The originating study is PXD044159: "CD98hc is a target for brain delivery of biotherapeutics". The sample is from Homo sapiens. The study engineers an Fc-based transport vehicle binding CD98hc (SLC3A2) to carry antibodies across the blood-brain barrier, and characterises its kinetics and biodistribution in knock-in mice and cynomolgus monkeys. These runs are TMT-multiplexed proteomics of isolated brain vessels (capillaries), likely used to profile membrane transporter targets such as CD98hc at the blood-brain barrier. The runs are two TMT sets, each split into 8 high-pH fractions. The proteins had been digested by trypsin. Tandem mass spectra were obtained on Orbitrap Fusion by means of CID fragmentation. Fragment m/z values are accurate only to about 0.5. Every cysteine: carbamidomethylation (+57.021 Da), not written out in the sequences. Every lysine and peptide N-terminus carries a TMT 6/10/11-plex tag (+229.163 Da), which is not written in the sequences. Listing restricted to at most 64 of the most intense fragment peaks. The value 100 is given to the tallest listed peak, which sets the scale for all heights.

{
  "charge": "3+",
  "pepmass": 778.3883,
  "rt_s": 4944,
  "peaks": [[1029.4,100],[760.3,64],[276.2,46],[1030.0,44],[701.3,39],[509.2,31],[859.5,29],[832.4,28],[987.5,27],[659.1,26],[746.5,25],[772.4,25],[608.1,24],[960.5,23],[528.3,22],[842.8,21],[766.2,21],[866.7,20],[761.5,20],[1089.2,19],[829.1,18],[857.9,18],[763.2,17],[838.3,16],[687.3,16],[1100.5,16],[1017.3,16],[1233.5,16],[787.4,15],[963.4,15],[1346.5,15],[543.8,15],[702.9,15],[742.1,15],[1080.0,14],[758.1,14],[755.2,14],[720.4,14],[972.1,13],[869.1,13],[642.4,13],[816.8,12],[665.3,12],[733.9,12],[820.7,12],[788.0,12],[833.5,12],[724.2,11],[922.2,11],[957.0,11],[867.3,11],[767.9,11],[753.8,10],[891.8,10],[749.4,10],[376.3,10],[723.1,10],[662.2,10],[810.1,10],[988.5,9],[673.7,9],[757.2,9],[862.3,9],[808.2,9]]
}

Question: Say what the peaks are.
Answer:
  276.2 y2
  528.3 y4
  760.3 y6
  859.5 y7
  987.5 y8
  1100.5 y9
  687.3 y12²⁺
  816.8 y14²⁺
  701.3 b5
  832.4 b6
  509.2 b8²⁺
  1233.5 b10
  787.4 b13²⁺
  838.3 b14²⁺
  972.1 b16²⁺
  1029.4 b17²⁺
  1080.0 b18²⁺
  543.8 b9-H2O²⁺
  829.1 b14-H2O²⁺
  960.5 b7 or y17²⁺
  772.4 parent-H2O³⁺
  761.5 y6 13C
  833.5 b6 13C
  988.5 y8 13C

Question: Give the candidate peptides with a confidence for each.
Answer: LASAEMQGSELQVTMHDTR [0.99]

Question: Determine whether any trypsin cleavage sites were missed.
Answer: No.

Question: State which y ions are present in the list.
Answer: y2, y4, y6, y7, y8, y9, y12 and y14.

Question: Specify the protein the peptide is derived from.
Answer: Basal cell adhesion molecule (BCAM, P50895), residues 78 to 96.